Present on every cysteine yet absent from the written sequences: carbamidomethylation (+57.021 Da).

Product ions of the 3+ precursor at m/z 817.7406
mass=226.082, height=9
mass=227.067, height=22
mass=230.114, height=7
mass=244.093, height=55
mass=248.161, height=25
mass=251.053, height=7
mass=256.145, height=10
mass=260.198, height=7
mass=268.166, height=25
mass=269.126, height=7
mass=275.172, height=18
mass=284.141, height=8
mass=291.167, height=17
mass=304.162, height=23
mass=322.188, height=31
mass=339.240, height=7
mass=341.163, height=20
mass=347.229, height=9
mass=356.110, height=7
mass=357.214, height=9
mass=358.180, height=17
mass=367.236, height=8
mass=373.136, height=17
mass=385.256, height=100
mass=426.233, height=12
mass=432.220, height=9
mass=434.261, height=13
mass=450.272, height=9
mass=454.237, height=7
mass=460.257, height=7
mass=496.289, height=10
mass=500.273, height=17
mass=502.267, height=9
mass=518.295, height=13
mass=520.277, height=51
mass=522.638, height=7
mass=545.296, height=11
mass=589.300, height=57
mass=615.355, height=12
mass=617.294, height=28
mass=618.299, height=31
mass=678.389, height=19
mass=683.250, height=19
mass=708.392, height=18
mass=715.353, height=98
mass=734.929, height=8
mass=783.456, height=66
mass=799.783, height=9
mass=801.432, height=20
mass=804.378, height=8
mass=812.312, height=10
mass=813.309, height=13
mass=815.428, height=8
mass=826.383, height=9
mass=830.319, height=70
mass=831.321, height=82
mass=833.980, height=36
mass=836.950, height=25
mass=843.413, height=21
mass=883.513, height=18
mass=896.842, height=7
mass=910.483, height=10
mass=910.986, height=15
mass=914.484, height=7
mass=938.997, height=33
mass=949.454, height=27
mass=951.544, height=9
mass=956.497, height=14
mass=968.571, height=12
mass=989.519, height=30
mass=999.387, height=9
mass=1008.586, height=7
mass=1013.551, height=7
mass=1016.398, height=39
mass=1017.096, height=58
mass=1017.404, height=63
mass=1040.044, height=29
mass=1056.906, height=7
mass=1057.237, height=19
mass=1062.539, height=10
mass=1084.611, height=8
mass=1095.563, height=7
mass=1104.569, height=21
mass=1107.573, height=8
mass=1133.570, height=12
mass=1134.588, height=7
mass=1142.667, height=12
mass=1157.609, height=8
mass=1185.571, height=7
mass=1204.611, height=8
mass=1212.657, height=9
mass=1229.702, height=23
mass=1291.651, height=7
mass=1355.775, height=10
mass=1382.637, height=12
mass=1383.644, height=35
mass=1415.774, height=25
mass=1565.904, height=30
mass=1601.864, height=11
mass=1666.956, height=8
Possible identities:
1) DQETTGFAWWSGNARLINLSGK | very strong
Mods: none | Monoisotopic mass: 2450.1979 Da
Peak assignments: 226.082: b(2)-H2O, 227.067: b(2)-NH3, 244.093: b(2), 291.167: y(3), 356.110: b(3)-NH3, 373.136: b(3), 518.295: y(5), 615.355: y(12)^2+, 708.392: y(13)^2+, 801.432: y(14)^2+, 836.950: y(15)^2+, 910.483: y(16)^2+, 910.986: y(16)^2+ iso1, 938.997: y(17)^2+, 989.519: y(18)^2+, 1040.044: y(19)^2+, 1095.563: y(20)-H2O^2+, 1104.569: y(20)^2+, 1142.667: y(11), 1229.702: y(12), 1415.774: y(13), 1601.864: y(14)

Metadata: Sample species: Chlamydomonas reinhardtii. The study examines how the LHC-like protein LHL4, induced by UV-B and blue light photoreceptor signalling in Chlamydomonas reinhardtii, protects photosystem II under light stress. Crosslinking mass spectrometry was applied to LHL4-containing blue native gel bands from thylakoids to map its interaction with monomeric photosystem II core complexes. Cleaved with trypsin. Acquisition was done on Orbitrap Exploris 480.